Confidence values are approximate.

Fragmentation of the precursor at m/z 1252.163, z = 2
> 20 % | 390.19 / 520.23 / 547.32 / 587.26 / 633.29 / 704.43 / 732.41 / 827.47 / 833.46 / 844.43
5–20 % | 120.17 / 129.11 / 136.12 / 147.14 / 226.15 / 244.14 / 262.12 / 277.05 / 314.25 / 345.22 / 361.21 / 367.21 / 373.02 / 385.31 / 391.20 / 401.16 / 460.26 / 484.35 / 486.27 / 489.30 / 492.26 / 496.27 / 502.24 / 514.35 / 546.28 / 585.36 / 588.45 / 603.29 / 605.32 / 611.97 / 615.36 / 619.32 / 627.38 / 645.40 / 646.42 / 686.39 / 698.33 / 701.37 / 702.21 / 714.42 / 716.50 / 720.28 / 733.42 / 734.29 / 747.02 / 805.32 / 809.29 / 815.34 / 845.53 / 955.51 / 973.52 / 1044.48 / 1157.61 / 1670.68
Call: DKFEIVTPSESILAEPTVSVVDK
Estimated confidence: 99%
Not ruled out: n/a
Formula: C112H183N25O39
Monoisotopic mass: 2502.3105 Da
Backbone bonds with an ion: 16 of 22
Measured neutral mass: 2502.311 Da
Assigned peaks: Imm-F (120.17), y1-H2O (129.11), y1 (147.14), b2-H2O (226.15), b2 (244.14), y2 (262.12), y3 (361.21), b3 (391.20), y4 (460.26), a4 (492.26), b4-H2O (502.24), b4 (520.23), y5 (547.32), a5 (605.32), b5-H2O (615.36), b5 (633.29), y6 (646.42), a6 (704.43), b6-H2O (714.42), b6 (732.41), b6 iso1 (733.42), a7 (805.32), b7-H2O (815.34), y8-NH3 (827.47), b7 (833.46), y8 (844.43), y8 iso1 (845.53), y9-H2O (955.51), y9 (973.52), y10 (1044.48), y11 (1157.61)

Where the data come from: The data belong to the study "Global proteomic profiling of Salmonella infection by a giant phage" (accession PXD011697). The sample was prepared from Salmonella phage SPN3US. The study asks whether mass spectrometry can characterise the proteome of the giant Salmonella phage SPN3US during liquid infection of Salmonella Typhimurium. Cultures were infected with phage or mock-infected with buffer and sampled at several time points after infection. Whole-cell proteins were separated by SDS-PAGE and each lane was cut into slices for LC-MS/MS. The sample: material: cells; medium: M9CA medium with glucose. Peptides were produced with trypsin as the protease. Instrument for these spectra: Orbitrap Fusion Lumos. The fragment scans are low resolution (about ±0.5 m/z).